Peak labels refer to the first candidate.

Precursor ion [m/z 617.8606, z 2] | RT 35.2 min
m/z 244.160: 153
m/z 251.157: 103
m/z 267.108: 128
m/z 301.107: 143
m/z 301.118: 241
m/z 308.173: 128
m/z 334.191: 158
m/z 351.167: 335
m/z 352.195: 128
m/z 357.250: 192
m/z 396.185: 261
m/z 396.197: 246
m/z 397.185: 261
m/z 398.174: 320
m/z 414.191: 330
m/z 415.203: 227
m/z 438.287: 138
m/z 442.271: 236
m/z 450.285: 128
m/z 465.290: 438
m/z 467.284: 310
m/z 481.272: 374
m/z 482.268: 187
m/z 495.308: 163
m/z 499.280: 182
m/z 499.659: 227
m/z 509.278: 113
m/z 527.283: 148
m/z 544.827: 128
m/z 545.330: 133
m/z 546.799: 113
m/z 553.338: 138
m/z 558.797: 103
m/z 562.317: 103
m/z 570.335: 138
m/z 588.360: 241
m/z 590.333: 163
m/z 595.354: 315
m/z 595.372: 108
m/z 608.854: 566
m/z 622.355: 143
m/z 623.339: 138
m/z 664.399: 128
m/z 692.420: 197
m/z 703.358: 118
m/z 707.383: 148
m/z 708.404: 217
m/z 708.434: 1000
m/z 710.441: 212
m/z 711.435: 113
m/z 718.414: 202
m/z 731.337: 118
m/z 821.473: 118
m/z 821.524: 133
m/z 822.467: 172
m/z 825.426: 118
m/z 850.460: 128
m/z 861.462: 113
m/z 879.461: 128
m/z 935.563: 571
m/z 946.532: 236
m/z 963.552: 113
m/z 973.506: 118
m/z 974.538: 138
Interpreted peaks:
ion	m/z
y3 +LPK	357.250
y5 +TH	595.354
y6 +L	708.434
y7 +I	821.524
y8 +N	935.563
y10++ +GI	553.338
b4	414.191
b5 +I	527.283
y10-NH3++	544.827
b4-H2O	396.185
b5-H2O	509.278
b6-H2O	622.355
b6-NH3	623.339
b8-NH3	861.462
b9-NH3	974.538
p-H2O++	608.854
int. LTH	352.195
y10-NH3++ 13C	545.330
Best hit: EGINILTHLPK (prob. 0.99)
Modifications: none
Elemental formula: C56H95N15O16
Calculated monoisotopic mass: 1233.7081 Da
Error: -1.2 ppm
Explained intensity: 36%
Backbone bonds with an ion: 6 of 10
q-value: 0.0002
From protein: Complement C5 (C5, P06684)
Protein's organism: Mus musculus
Measured neutral mass: 1233.707 Da

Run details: The sample derives from Mus musculus. Enzyme used for proteolysis: trypsin. Data acquired on timsTOF Pro.